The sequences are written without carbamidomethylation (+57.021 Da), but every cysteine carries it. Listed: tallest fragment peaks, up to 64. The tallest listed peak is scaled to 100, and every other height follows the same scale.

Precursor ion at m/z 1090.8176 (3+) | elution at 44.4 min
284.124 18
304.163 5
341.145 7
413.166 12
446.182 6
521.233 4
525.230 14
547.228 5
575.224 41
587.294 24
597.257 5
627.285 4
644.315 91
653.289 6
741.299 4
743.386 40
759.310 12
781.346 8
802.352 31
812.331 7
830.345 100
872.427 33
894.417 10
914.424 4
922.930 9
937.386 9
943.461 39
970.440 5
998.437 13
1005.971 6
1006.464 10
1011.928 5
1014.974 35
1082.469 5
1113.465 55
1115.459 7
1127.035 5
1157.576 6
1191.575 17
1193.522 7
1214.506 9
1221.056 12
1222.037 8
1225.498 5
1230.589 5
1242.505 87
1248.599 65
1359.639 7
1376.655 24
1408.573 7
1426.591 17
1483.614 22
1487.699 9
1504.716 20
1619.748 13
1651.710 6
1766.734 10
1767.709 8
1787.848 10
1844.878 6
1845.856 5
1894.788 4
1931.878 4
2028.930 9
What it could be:
* RCEEPSAPADEPSGPADQQGTFAEVGPWER (very high, 99%)
Modifications: only the fixed ones
Monoisotopic mass: 3269.4320 Da
Intensity explained: 91%
Bond coverage: 21 of 29
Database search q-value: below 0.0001
Neutral mass: 3269.431 Da
Order not shown by the fragments: R1-E3, P5-S6, P8-A9, P15-A16, T21-F22, P27-W28, E29-R30
Annotated peaks: 304.16 y2 | 587.29 y4 | 644.32 y5 | 743.39 y6 | 872.43 y7 | 943.46 y8 | 1191.58 y10 | 1248.60 y11 | 1376.66 y12 | 1504.72 y13 | 1619.75 y14 | 1787.85 y16 | 894.42 y16++ | 922.93 y17++ | 1931.88 y18 | 2028.93 y19 | 1014.97 y19++ | 1221.06 y23++ | 446.18 b3 | 575.22 b4 | 759.31 b6 | 830.35 b7 | 998.44 b9 | 1113.47 b10 | 1242.51 b11 | 1426.59 b13 | 1483.61 b14 | 1651.71 b16 | 1766.73 b17 | 1894.79 b18 | 1011.93 b19++ | 627.29 y5-NH3 | 1230.59 y11-H2O | 1359.64 y12-NH3 | 1487.70 y13-NH3 | 914.42 y17-NH3++ | 1005.97 y19-H2O++ | 1006.46 y19-NH3++ | 741.30 b6-H2O | 812.33 b7-H2O | 1408.57 b13-H2O | 547.23 a4 | 802.35 a7 | 970.44 a9 | 1214.51 a11 | 284.12 PAD internal | 341.15 GPAD internal | 413.17 PADE internal | 525.23 PSGPAD internal

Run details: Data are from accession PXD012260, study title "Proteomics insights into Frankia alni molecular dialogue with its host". The sample originates from Frankia alni ACN14a. The sample: strain: ACN14a. Enzyme used for proteolysis: trypsin. Measurements were performed with Q Exactive as the instrument.